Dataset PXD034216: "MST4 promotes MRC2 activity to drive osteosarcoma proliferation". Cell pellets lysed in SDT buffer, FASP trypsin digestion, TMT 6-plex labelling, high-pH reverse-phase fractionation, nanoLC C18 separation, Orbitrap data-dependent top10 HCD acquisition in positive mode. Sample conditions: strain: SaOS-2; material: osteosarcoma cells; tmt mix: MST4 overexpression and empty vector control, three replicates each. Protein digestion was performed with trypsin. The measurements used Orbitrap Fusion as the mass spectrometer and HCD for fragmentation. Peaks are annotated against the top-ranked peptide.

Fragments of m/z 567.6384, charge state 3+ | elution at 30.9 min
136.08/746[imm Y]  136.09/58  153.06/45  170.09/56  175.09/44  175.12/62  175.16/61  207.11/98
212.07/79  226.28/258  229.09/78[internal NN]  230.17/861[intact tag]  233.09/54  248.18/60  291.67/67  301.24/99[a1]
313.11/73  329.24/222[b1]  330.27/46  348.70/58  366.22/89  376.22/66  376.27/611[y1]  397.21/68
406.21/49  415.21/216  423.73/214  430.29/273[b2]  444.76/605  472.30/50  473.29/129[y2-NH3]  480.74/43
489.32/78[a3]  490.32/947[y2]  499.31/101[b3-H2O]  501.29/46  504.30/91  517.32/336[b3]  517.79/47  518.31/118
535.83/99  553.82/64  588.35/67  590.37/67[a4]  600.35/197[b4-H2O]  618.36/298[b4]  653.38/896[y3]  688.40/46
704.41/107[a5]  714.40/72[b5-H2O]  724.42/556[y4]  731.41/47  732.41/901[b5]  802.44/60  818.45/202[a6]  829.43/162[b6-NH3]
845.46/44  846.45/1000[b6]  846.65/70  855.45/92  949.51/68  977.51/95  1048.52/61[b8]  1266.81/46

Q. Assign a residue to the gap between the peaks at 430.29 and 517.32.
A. The spacing comes out at 87.03. That corresponds to serine (S), residue mass 87.03.

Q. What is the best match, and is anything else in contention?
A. [TMT6plex]-VTSTNNMAYNK[TMT6plex]
How sure: 99%
Lower-ranked matches: none